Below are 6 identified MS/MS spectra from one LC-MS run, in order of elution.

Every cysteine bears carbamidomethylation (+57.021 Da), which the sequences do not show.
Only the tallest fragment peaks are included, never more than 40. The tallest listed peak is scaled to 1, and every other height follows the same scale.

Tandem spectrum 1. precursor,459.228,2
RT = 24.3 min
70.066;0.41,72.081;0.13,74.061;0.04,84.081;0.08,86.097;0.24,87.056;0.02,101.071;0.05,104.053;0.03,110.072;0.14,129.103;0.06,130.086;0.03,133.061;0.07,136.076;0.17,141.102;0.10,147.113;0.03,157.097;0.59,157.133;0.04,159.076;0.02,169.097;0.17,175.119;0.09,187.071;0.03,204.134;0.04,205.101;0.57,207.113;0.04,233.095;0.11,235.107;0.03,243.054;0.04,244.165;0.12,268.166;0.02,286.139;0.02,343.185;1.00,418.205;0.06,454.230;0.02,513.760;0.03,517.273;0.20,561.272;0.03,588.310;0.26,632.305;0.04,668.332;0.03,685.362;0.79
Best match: TMPAVNER
Assignment confidence: secure
Modifications: none | Formula: C37H64N12O13S
Assigned peaks: [(175.119, "y1 +R"), (418.205, "y3 +NE"), (517.273, "y4 +V"), (588.310, "y5 +A"), (685.362, "y6 +P"), (343.185, "y6++"), (233.095, "b2 +TM"), (668.332, "y6-NH3"), (74.061, "a1"), (205.101, "a2"), (141.102, "internal PA-CO"), (169.097, "internal PA"), (268.166, "internal PAV"), (70.066, "Imm-P"), (72.081, "Imm-V"), (87.056, "Imm-N"), (104.053, "Imm-M")]

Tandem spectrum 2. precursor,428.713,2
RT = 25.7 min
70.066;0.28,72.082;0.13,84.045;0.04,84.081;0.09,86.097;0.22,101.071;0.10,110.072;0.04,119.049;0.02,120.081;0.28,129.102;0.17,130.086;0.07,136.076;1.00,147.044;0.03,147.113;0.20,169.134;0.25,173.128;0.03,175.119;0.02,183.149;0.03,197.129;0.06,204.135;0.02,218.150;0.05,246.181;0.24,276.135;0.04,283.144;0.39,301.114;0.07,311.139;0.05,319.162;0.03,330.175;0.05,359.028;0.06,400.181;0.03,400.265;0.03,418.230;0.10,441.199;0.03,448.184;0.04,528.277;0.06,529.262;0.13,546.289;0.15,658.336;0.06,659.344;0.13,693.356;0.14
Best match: YFQGDVK
Assignment confidence: secure
Modifications: none | Formula: C40H57N9O12
Assigned peaks: [(147.113, "y1 +K"), (246.181, "y2 +V"), (418.230, "y4 +GD"), (546.289, "y5 +Q"), (693.356, "y6 +F"), (311.139, "b2 +YF"), (129.102, "y1-H2O"), (130.086, "y1-NH3"), (528.277, "y5-H2O"), (529.262, "y5-NH3"), (283.144, "a2"), (276.135, "internal FQ"), (301.114, "internal QGD"), (400.181, "internal QGDV"), (448.184, "internal FQGD"), (72.082, "Imm-V"), (84.045, "Imm-Q-NH3"), (84.081, "Imm-K-NH3"), (101.071, "Imm-Q"), (120.081, "Imm-F"), (136.076, "Imm-Y")]

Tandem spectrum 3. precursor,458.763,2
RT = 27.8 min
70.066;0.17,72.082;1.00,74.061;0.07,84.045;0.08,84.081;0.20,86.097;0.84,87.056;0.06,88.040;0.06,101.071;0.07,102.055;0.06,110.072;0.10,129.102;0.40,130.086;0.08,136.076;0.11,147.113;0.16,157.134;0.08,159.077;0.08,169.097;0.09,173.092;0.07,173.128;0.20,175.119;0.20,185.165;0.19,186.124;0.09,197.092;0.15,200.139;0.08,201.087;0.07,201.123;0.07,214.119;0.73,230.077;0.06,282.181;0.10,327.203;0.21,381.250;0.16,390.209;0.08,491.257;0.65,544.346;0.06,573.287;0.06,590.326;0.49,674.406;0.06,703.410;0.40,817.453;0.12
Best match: VNLVTSQR
Assignment confidence: secure
Modifications: none | Formula: C38H69N13O13
Assigned peaks: [(175.119, "y1 +R"), (390.209, "y3 +SQ"), (491.257, "y4 +T"), (590.326, "y5 +V"), (703.410, "y6 +L"), (817.453, "y7 +N"), (214.119, "b2 +VN"), (327.203, "b3 +L"), (197.092, "b2-NH3"), (186.124, "a2"), (173.128, "internal VT-CO"), (201.123, "internal VT"), (72.082, "Imm-V"), (74.061, "Imm-T"), (84.045, "Imm-Q-NH3"), (86.097, "Imm-L/I"), (87.056, "Imm-N"), (101.071, "Imm-Q")]

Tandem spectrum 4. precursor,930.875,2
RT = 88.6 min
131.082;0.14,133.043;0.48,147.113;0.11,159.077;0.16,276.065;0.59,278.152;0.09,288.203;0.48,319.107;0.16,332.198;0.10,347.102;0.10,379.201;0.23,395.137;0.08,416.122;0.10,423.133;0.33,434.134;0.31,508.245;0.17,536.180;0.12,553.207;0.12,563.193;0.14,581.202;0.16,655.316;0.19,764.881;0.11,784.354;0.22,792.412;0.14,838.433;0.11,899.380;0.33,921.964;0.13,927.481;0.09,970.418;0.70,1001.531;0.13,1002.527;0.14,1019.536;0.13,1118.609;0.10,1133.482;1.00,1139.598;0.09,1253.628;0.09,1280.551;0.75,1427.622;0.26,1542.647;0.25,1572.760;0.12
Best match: SACDFFYADEFETMK
Assignment confidence: secure
Modifications: only the fixed ones | Formula: C83H113N17O28S2 | Protein match: assimilatory sulfite reductase (NADPH) (EHO51_13495, A0A3G8M7T2)
Assigned peaks: [(147.113, "y1 +K"), (278.152, "y2 +M"), (379.201, "y3 +T"), (508.245, "y4 +E"), (655.316, "y5 +F"), (784.354, "y6 +E"), (899.380, "y7 +D"), (970.418, "y8 +A"), (1133.482, "y9 +Y"), (1280.551, "y10 +F"), (1427.622, "y11 +F"), (1542.647, "y12 +D"), (159.077, "b2 +SA"), (319.107, "b3 +C"), (434.134, "b4 +D"), (581.202, "b5 +F"), (416.122, "b4-H2O"), (563.193, "b5-H2O"), (131.082, "a2"), (553.207, "a5"), (276.065, "internal CD"), (347.102, "internal ACD"), (423.133, "internal CDF"), (133.043, "Imm-C(cam)")]

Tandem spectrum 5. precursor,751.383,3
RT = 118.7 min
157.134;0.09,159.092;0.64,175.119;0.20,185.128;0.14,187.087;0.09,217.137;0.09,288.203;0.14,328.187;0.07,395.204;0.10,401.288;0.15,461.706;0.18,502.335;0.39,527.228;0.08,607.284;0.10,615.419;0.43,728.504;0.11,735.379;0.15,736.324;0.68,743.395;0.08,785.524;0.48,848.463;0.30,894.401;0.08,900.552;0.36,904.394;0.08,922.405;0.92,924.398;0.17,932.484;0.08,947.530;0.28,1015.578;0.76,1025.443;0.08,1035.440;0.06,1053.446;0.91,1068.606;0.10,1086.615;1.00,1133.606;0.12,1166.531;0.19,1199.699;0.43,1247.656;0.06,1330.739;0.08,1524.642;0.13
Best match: HGLSPDEWMIADDGLLTLIR
Assignment confidence: secure
Modifications: none | Formula: C100H158N26O31S | Protein match: Lon protease (lon, A0ABX6ELR3)
Assigned peaks: [(175.119, "y1 +R"), (288.203, "y2 +I"), (401.288, "y3 +L"), (502.335, "y4 +T"), (615.419, "y5 +L"), (728.504, "y6 +L"), (785.524, "y7 +G"), (900.552, "y8 +D"), (1015.578, "y9 +D"), (1086.615, "y10 +A"), (1199.699, "y11 +I"), (1330.739, "y12 +M"), (395.204, "b4"), (607.284, "b6 +PD"), (736.324, "b7 +E"), (922.405, "b8 +W"), (461.706, "b8++"), (1053.446, "b9 +M"), (527.228, "b9++"), (1166.531, "b10 +I"), (1524.642, "b14"), (1068.606, "y10-H2O"), (904.394, "b8-H2O"), (1035.440, "b9-H2O"), (159.092, "Imm-W")]
Probably mixed in: LAANWVINELFGR/2 at m/z 751.91, with b2 185.128, y6 735.379, y7 848.463, y8 947.530, y9 1133.606, y10 1247.656

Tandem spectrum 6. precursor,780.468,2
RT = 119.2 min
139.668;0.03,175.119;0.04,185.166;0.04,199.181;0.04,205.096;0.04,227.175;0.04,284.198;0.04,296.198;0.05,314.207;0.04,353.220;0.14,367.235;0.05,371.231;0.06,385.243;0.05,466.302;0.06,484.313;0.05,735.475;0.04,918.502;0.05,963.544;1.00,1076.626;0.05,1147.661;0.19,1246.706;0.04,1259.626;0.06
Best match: LSLVAIPVLGGAFFR
Assignment confidence: probable
Modifications: none | Formula: C76H122N18O17
Assigned peaks: [(175.119, "y1 +R"), (963.544, "y9"), (1076.626, "y10 +I"), (1147.661, "y11 +A"), (314.207, "b3 +LSL"), (484.313, "b5 +VA"), (296.198, "b3-H2O"), (466.302, "b5-H2O"), (284.198, "internal LVA"), (367.235, "internal PVLG"), (371.231, "internal SLVA")]

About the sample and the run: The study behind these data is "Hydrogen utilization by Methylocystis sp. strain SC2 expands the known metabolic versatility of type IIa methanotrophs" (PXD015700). Organism(s): Methylocystis hydrogenophila. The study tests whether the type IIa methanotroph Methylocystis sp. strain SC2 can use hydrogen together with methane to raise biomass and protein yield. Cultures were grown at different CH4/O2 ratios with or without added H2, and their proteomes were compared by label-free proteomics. The sample: strain: SC2; material: cells. Digestion protease: trypsin. Acquisition was done on Q Exactive.